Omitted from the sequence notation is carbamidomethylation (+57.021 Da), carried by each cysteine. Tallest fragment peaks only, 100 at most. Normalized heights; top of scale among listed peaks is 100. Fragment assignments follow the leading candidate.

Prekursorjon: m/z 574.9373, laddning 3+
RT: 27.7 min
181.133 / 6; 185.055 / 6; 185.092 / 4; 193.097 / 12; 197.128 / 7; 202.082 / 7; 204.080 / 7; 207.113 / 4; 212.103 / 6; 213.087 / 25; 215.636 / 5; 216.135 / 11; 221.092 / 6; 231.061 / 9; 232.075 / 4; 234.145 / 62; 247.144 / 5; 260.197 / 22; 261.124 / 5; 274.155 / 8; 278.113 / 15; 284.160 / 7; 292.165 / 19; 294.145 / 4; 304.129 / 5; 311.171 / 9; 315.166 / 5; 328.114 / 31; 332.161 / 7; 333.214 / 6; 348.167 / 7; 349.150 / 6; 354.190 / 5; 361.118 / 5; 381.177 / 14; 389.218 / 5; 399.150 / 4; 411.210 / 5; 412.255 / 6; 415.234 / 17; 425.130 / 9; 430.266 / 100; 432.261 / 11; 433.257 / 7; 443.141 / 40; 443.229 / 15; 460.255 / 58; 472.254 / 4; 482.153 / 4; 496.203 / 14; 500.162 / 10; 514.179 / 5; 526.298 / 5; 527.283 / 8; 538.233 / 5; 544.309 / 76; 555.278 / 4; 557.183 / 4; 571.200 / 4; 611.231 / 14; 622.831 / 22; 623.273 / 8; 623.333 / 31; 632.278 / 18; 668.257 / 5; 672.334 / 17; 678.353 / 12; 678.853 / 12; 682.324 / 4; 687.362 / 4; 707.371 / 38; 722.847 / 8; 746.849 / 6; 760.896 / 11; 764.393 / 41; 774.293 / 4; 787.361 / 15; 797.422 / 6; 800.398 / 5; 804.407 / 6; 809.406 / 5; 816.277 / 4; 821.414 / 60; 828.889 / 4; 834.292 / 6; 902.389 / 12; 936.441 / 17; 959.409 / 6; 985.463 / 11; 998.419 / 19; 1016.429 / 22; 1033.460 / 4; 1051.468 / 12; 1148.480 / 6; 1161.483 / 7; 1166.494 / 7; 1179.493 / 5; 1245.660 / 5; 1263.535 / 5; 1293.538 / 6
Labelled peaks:
185.092  internal PD-CO
193.097  internal GY-CO
197.128  internal PV
212.103  internal NP
213.087  internal PD
215.636  y4++
216.135  y2-H2O
221.092  internal GY
231.061  internal DD
234.145  y2
261.124  internal YP
274.155  b2-H2O
278.113  internal YN
284.160  internal PVS
292.165  b2
311.171  internal NPV
328.114  internal PDD
332.161  internal YPA
333.214  y3
354.190  y6++
381.177  internal PAPD
389.218  b3
399.150  internal APDD
411.210  y8++
412.255  y4-H2O
430.266  y4
432.261  a4
443.141  internal PDDD
443.229  b4-NH3
460.255  b4
496.203  internal PAPDD
500.162  internal PDDDG
526.298  y5-H2O
527.283  y5-NH3
544.309  y5
557.183  internal PDDDGG
611.231  internal PAPDDD
623.273  y12-H2O++
632.278  y12++
672.334  b6
707.371  y6
764.393  y7
787.361  b7
821.414  y8
902.389  b8
936.441  y9
959.409  b9
998.419  b10-H2O
1016.429  b10
1033.460  y10-H2O
1051.468  y10
1148.480  y11-H2O
1161.483  b11-H2O
1166.494  y11
1179.493  b11
1293.538  b12
Rank 1: KYPAPDDDGGYNPVSK
Confidence: 0.99
Modifications: none
Chemical formula: C76H111N19O27
Calculated monoisotopic mass: 1721.7897 Da
Source protein: 1,3-beta-glucanosyltransferase (CTHT_0035460, G0S6S8)
Residues: 338-353
Organism: Chaetomium thermophilum
Measured neutral mass: 1721.790 Da
Residues whose order the peaks leave open: K1-Y2, S15-K16

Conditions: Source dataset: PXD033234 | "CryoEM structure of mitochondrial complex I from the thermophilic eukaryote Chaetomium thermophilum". Sampled organism(s): Thermochaetoides thermophila. Experimental condition: material: purified mitochondrial complex I. Proteolysis: trypsin. MS2 spectra: HCD, acquired on Orbitrap Fusion Lumos.